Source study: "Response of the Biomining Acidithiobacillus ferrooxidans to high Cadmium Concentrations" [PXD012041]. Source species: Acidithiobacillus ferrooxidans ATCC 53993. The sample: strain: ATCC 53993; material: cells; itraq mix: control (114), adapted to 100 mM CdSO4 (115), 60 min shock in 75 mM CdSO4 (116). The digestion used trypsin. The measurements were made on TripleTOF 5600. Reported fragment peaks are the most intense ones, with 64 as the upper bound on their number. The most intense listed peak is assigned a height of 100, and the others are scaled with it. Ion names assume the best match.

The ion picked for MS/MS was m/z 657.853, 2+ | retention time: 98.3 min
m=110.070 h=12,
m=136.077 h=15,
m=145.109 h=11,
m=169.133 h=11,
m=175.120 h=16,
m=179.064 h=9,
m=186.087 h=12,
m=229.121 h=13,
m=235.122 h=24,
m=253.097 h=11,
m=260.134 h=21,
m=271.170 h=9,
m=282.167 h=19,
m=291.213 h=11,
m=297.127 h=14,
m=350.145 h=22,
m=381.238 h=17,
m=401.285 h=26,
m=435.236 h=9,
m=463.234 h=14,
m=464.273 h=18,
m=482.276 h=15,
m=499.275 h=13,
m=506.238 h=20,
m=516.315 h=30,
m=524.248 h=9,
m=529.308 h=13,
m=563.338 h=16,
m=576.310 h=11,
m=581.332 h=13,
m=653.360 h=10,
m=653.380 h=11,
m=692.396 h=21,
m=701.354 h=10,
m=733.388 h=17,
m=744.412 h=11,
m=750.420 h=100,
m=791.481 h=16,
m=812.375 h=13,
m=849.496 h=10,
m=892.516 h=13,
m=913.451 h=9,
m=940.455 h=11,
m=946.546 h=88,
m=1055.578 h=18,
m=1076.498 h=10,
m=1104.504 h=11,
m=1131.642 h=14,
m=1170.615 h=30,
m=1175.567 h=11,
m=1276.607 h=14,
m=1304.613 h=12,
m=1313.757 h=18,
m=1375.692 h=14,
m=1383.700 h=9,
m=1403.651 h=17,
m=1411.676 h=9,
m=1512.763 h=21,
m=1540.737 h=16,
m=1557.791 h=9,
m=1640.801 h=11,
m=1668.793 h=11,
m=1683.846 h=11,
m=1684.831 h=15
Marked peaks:
m/z 175.120: y_1 +R
m/z 692.396: y_6
m/z 791.481: y_7 +V
m/z 892.516: y_8 +T
m/z 1055.578: y_9 +Y
m/z 260.134: b_1 +[iTRAQ4plex]-D
m/z 524.248: b_3 +YT
m/z 506.238: b_3-H2O
m/z 136.077: imm Y
m/z 145.109: cleaved tag
Likeliest peptide: [iTRAQ4plex]-DYTVYGLIAR - 0.90
Molecular formula: C58[13C]3H95N14[15N]O17 | Matched intensity: 15% | Cleavages seen: 5 of 9 | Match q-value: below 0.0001 | Protein match: GDP-mannose 4,6-dehydratase (gmd, A0A2W1KM14) | Protein positions: 26-35 | Neutral mass: 1313.691 Da | Stretches of unproven order: Y5-A9